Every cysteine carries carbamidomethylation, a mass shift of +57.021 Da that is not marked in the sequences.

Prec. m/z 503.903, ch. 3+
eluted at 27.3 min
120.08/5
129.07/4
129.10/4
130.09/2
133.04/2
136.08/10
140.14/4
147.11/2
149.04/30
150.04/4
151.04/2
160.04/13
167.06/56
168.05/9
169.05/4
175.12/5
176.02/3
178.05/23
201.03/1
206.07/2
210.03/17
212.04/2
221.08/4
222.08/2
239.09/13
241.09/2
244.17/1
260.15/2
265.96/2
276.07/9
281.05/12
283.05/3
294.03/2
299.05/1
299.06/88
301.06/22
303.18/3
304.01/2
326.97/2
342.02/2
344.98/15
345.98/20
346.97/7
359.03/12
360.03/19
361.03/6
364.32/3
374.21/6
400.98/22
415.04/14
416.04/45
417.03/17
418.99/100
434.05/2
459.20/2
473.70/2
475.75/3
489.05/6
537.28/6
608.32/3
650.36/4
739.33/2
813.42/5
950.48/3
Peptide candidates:
1) CGGDAVHYLSFQR	90%
Modified residues: only the fixed ones; Calculated monoisotopic mass: 1508.6830 Da; Bond coverage: 6 of 12; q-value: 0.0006; Source protein: Mechanosensitive cation channel TMEM63B (TMEM63B, Q5T3F8); Residues: 144-156; Organism: Homo sapiens; Observed mass: 1508.687 Da; Order not shown by the fragments: C1-V6, S10-F11
Fragment annotation:
120.08/5 imm(F)
129.07/4 ?
129.10/4 ?
130.09/2 ?
133.04/2 a(1)
136.08/10 imm(Y)
140.14/4 ?
147.11/2 ?
149.04/30 ?
150.04/4 ?
151.04/2 ?
160.04/13 ?
167.06/56 ?
168.05/9 ?
169.05/4 ?
175.12/5 y(1)
176.02/3 ?
178.05/23 ?
201.03/1 ?
206.07/2 ?
210.03/17 ?
212.04/2 ?
221.08/4 ?
222.08/2 ?
239.09/13 ?
241.09/2 ?
244.17/1 ?
260.15/2 ?
265.96/2 ?
276.07/9 ?
281.05/12 ?
283.05/3 ?
294.03/2 ?
299.05/1 ?
299.06/88 ?
301.06/22 ?
303.18/3 y(2)
304.01/2 ?
326.97/2 ?
342.02/2 ?
344.98/15 ?
345.98/20 ?
346.97/7 ?
359.03/12 ?
360.03/19 ?
361.03/6 ?
364.32/3 ?
374.21/6 ?
400.98/22 ?
415.04/14 ?
416.04/45 ?
417.03/17 ?
418.99/100 ?
434.05/2 ?
459.20/2 ?
473.70/2 ?
475.75/3 y(7) 2+
489.05/6 ?
537.28/6 y(4)
608.32/3 ?
650.36/4 y(5)
739.33/2 ?
813.42/5 y(6)
950.48/3 y(7)

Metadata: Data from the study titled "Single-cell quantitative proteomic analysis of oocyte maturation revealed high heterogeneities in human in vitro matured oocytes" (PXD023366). Sample from Homo sapiens. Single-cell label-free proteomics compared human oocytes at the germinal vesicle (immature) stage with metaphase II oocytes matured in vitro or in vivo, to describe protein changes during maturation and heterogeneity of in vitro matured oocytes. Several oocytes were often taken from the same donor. Experimental condition: material: oocyte (single cell); time: germinal vesicle stage; treatment: none (immature). Peptides were produced with trypsin as the protease. These are HCD spectra acquired on Q Exactive HF.